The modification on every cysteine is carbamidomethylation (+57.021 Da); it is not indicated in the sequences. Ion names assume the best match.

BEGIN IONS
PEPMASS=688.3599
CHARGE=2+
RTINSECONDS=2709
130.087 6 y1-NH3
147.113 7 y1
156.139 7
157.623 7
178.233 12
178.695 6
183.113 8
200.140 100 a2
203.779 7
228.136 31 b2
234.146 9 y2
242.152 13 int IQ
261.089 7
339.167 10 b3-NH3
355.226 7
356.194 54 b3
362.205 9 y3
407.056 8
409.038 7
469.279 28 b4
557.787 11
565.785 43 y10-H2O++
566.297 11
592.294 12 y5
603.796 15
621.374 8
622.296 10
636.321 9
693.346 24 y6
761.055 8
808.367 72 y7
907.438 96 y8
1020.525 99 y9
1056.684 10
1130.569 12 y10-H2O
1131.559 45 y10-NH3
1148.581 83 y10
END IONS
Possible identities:
* NIQLVDTTEQSK: 99%
Mods: none | Elemental formula: C57H98N16O23 | Precursor mass error: +4.5 ppm | Explained intensity: 83% | Order taken from the database: N1-I2, T8-E9

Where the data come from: Peptides were generated by digestion with trypsin. MS2 spectra: HCD, acquired on Orbitrap Fusion Lumos.